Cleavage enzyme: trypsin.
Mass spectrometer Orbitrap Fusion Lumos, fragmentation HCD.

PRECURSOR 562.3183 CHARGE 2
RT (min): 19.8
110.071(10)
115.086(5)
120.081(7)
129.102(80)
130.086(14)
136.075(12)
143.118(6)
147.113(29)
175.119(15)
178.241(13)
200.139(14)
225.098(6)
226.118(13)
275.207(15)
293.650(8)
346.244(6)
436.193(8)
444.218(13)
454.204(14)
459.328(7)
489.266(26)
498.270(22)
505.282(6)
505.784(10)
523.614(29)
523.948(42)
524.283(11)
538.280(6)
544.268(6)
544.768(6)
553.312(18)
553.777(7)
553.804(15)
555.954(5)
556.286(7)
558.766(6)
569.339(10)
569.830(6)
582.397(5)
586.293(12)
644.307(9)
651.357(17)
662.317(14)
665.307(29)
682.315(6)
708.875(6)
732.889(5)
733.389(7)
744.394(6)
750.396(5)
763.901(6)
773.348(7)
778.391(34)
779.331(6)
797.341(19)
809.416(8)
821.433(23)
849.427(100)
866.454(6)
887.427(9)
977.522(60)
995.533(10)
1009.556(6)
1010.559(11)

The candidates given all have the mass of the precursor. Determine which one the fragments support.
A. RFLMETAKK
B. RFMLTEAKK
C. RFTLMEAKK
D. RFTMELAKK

D, namely RFTMELAKK. Matched b and y ions: 7 for A, 7 for B, 7 for C and 9 for D.

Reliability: very high
Ions assigned: 120.081: imm(F) | 129.102: y1-H2O | 130.086: y1-NH3 | 147.113: y1 | 275.207: y2 | 346.244: y3 | 459.328: y4 | 489.266: b8^2 | 553.312: prec-H2O^2 | 553.804: prec-NH3^2 | 665.307: b5 | 750.396: a6 | 778.391: b6 | 821.433: a7 | 849.427: b7 | 977.522: b8